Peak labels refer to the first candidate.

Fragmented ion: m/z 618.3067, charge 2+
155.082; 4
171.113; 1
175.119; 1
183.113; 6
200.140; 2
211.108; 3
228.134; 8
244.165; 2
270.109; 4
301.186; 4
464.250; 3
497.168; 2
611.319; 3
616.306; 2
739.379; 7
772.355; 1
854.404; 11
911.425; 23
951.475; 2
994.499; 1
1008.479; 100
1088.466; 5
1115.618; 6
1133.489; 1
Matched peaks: 244.165 y2 +PK | 301.186 y3 +G | 464.250 y4 +Y | 611.319 y5 +F | 739.379 y7 +GA | 854.404 y8 +D | 911.425 y9 +G | 1008.479 y10 +P | 228.134 b2 +IN | 772.355 b8 | 211.108 b2-NH3 | 200.140 a2 | 155.082 int. PG | 270.109 int. PGD
Top candidate: INPGDGAFYGPK (about even, 60%); or LNPGDGAFYGPK (less likely, 35%)
Neutral mass: 1234.599 Da

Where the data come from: Taxon: Mus musculus. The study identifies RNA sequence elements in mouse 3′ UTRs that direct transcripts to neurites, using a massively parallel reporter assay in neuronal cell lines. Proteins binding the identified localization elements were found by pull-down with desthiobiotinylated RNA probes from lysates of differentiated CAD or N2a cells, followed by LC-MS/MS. Experimental condition: material: RNA pull-down eluate from differentiated neuronal cell lysate; extract: desthiobiotinylated RNA affinity purification. enzyme=trypsin. The instrument was Q Exactive HF. Note that fragments of known charge are reported as if singly charged.